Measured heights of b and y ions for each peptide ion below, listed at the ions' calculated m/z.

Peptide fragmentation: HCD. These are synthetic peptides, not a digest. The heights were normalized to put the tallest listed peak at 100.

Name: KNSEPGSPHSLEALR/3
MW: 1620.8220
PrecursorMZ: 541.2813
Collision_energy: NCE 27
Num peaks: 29
175.119 8 y1
243.145 4 b2
307.151 2 b6 2+
359.240 7 y3
413.233 9 y7 2+
459.220 13 b4
461.759 31 y8 2+
467.723 20 b9 2+
488.283 10 y4
505.275 1 y9 2+
511.239 13 b10 2+
533.786 2 y10 2+
567.781 2 b11 2+
582.312 100 y11 2+
601.367 16 y5
632.302 6 b12 2+
646.833 7 y12 2+
667.820 4 b13 2+
688.399 49 y6
690.349 23 y13 2+
700.326 19 b7
724.362 2 b14 2+
747.371 50 y14 2+
797.379 4 b8
825.458 13 y7
922.510 13 y8
1009.543 1 y9
1066.564 2 y10
1163.617 14 y11

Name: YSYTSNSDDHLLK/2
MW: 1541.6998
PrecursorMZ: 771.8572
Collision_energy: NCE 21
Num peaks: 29
147.113 16 y1
251.103 15 b2
260.197 15 y2
373.281 6 y3
414.166 9 b3
510.340 10 y4
514.754 2 y9 2+
515.214 17 b4
565.278 15 y10 2+
602.246 2 b5
625.367 7 y5
642.262 3 b11 2+
646.810 100 y11 2+
690.326 37 y12 2+
698.804 3 b12 2+
716.289 4 b6
740.394 9 y6
803.321 2 b7
827.426 17 y7
918.348 2 b8
941.469 26 y8
1028.501 50 y9
1033.375 5 b9
1129.548 45 y10
1170.433 5 b10
1283.517 9 b11
1292.612 14 y11
1379.644 4 y12
1396.602 18 b12

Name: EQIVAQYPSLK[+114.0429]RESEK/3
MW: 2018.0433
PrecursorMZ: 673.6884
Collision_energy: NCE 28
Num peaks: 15
147.113 2 y1
258.108 18 b2
371.193 5 b3
594.323 24 y9 2+
648.331 2 y5
675.854 28 y10 2+
739.884 22 y11 2+
775.402 100 y12 2+
824.936 81 y13 2+
881.478 49 y14 2+
890.469 2 y6
936.976 2 b15 2+
1090.585 2 y8
1187.638 19 y9
1350.701 4 y10

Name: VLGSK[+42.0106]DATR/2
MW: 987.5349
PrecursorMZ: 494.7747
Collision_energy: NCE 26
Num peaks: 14
175.119 2 y1
213.160 22 b2
270.181 3 b3
276.167 1 y2
316.672 2 y5 2+
347.204 4 y3
360.188 3 y6 2+
388.698 10 y7 2+
445.241 26 y8 2+
462.231 7 y4
632.336 5 y5
719.368 7 y6
776.390 100 y7
889.474 8 y8

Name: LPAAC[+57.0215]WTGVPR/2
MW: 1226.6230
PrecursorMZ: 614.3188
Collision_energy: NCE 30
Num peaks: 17
175.119 6 y1
211.144 13 b2
272.172 14 y2
282.181 10 b3
353.218 9 b4
371.240 1 y3
428.262 7 y4
438.213 3 y7 2+
513.249 5 b5
529.309 20 y5
557.777 100 y10 2+
715.389 32 y6
875.419 30 y7
946.456 24 y8
956.466 5 b9
1017.493 36 y9
1114.546 11 y10

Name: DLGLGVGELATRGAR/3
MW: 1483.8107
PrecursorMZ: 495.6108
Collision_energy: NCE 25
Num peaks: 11
229.118 12 b2
286.140 18 b3
372.727 1 y7 2+
399.224 3 b4
456.245 1 b5
465.759 16 y9 2+
515.294 8 y10 2+
543.804 75 y11 2+
600.346 13 y12 2+
628.857 100 y13 2+
655.857 1 b14 2+

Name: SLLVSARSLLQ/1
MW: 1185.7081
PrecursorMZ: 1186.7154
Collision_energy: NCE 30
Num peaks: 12
201.123 13 b2
314.207 67 b3
413.276 39 b4
460.277 14 y4
500.308 11 b5
571.345 15 b6
616.378 14 y5
727.446 64 b7
774.447 15 y7
814.478 13 b8
927.562 16 b9
1040.646 100 b10

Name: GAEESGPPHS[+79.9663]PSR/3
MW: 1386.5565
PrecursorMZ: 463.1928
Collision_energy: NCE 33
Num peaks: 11
129.066 69 b2
175.119 33 y1
258.108 23 b3
332.134 17 y5 2+
359.204 80 y3
380.661 12 y6 2+
429.187 100 y7 2+
457.698 51 y8 2+
501.214 70 y9 2+
526.202 12 y4
760.314 42 y6

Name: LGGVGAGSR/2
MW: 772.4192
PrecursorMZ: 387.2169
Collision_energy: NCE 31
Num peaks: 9
171.113 23 b2
175.119 8 y1
228.134 33 b3
319.172 9 y3
390.210 10 y4
447.231 99 y5
546.299 11 y6
603.321 42 y7
660.342 100 y8

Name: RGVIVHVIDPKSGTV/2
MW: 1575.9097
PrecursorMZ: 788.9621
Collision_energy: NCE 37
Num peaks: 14
110.071 9 imm. H
219.134 2 y2
381.243 11 b7 2+
426.282 4 b4
437.785 2 b8 2+
491.282 7 y5
495.298 16 b9 2+
525.351 15 b5
588.335 43 y6
651.388 5 b12 2+
662.410 15 b6
761.478 10 b7
874.562 15 b8
989.589 100 b9

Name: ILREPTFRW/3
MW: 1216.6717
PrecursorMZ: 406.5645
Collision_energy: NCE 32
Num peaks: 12
205.097 5 y1
256.663 2 b4 2+
353.687 1 y5 2+
361.198 4 y2
383.277 3 b3
496.259 23 y7 2+
508.267 17 y3
512.319 9 b4
552.801 100 y8 2+
609.314 9 y4
706.367 16 y5
835.410 7 y6